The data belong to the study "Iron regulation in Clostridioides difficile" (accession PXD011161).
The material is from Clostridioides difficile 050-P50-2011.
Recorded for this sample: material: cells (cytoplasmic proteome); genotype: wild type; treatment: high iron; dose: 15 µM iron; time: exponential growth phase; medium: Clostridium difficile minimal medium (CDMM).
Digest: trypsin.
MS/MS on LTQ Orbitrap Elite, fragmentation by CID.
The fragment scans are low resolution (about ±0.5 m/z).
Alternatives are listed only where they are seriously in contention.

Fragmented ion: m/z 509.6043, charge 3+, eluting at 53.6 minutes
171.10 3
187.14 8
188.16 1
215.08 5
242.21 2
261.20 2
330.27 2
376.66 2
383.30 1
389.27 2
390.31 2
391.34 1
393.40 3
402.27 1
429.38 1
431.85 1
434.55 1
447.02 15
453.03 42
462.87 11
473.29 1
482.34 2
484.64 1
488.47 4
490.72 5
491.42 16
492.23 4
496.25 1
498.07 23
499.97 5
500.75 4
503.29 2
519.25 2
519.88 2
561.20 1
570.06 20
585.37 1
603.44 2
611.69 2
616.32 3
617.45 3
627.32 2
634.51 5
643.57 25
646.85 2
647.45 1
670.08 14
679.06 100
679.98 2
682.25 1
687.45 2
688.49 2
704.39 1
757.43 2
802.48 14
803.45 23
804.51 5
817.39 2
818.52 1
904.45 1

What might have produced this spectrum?
- GLAM[Oxidation]TLGDLQHVQK: 0.99

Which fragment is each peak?
679.06 is y12++, 453.03 is y12+++, 643.57 is y11++, 570.06 is y10++, 447.02 is y12-H2O+++, 670.08 is y12-H2O++, 462.87 is y8++, 499.97 is b10-H2O++, 634.51 is y11-H2O++, 490.72 is y13+++, 171.10 is b2+, 376.66 is y6++

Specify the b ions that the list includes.
b2.

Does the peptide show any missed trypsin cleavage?
No missed cleavages.

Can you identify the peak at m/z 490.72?
The ion y13+++ gives the peak at m/z 490.72; it corresponds to the last 13 residues (LAMTLGDLQHVQK), charge 3+.

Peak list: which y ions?
y6, y8, y10, y11, y12 and y13.